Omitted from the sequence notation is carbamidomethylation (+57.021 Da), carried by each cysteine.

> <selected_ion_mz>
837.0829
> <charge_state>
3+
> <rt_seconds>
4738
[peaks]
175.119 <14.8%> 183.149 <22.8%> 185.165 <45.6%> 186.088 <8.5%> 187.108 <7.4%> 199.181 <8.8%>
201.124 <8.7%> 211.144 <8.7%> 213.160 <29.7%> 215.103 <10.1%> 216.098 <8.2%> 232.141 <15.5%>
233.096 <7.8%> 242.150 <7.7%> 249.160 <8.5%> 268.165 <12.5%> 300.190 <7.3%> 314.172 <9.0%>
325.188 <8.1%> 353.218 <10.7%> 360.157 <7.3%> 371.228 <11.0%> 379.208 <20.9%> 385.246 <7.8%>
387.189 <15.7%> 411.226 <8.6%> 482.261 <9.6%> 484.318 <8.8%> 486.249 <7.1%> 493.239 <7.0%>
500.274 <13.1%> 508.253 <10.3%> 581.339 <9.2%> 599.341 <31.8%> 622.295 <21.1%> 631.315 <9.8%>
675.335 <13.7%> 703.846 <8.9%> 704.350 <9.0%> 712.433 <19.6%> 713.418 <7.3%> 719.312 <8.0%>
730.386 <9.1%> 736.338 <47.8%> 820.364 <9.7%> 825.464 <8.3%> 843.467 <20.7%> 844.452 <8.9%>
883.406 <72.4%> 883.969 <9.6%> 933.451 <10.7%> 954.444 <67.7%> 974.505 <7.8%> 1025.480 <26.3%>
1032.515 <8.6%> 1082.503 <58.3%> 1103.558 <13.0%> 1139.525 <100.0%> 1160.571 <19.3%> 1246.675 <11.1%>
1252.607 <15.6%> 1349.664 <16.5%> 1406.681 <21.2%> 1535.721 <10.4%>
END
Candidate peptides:
1. IVSALDIMMEGPLGGAAFNNEFGR, probability 99%
Error: +5.1 ppm
Matched intensity: 80%
Taxon: Photorhabdus laumondii
Order not shown by the fragments: I1-V2
Peak annotations:
  175.119 y1
  232.141 y2
  379.208 y3
  508.253 y4
  622.295 y5
  736.338 y6
  883.406 y7
  954.444 y8
  1025.480 y9
  1082.503 y10
  1139.525 y11
  1252.607 y12
  1349.664 y13
  675.335 y13^2+
  1406.681 y14
  703.846 y14^2+
  1535.721 y15
  213.160 b2
  300.190 b3
  371.228 b4
  484.318 b5
  599.341 b6
  712.433 b7
  843.467 b8
  974.505 b9
  1103.558 b10
  1160.571 b11
  719.312 y6-NH3
  360.157 y6-NH3^2+
  353.218 b4-H2O
  825.464 b8-H2O
  185.165 a2
  183.149 int. PL-CO
  186.088 int. GGA
  187.108 int. VS
  211.144 int. PL
  268.165 int. GPL
  325.188 int. GPLG
  387.189 int. SALD
  704.350 y14^2+ iso1

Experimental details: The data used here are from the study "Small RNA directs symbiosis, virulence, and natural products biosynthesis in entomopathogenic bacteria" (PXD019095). The origin of the sample is Photorhabdus laumondii. The peptides result from digestion with trypsin. For these measurements the instrument was Q Exactive.